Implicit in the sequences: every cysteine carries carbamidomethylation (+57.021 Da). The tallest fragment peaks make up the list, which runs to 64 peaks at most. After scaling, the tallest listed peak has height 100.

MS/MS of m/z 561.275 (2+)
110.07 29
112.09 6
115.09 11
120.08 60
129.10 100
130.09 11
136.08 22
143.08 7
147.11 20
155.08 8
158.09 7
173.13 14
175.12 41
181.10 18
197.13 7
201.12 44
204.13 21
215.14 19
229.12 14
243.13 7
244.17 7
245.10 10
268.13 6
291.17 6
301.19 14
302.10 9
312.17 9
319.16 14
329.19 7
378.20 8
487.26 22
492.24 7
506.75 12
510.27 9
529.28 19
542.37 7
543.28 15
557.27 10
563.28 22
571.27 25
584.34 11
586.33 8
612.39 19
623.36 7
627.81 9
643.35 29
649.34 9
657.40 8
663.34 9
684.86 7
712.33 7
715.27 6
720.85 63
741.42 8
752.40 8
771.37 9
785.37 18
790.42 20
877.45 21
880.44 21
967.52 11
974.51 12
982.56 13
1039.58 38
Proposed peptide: M[Oxidation]PSFGVSAPGR (prob. 99%)
Chemical formula: C48H76N14O15S
Bond coverage: 8 of 10
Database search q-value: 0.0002
Order taken from the database: S7-A8, P9-G10
Interpreted peaks: {"y1": 175.12, "y3": 329.19, "y5": 487.26, "y6": 586.33, "y7": 643.35, "y8": 790.42, "y9": 877.45, "y10": 974.51, "y1-NH3": 158.09, "y3-NH3": 312.17, "b2-CH4SO": 181.10, "b3-CH4SO": 268.13, "p-CH4SO²⁺": 529.28, "imm(R-NH3)": 112.09, "imm(F)": 120.08}

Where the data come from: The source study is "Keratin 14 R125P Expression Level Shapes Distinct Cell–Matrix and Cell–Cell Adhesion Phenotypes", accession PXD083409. Organism of origin: Homo sapiens. Experimental condition: material: integrin adhesion complexes from keratinocytes; time: 72 h culture; extract: DTBP-crosslinked integrin adhesion complex isolation, in-gel trypsin digestion. Digestion of the proteins employed trypsin. The experiment used Q Exactive HF as its mass spectrometer.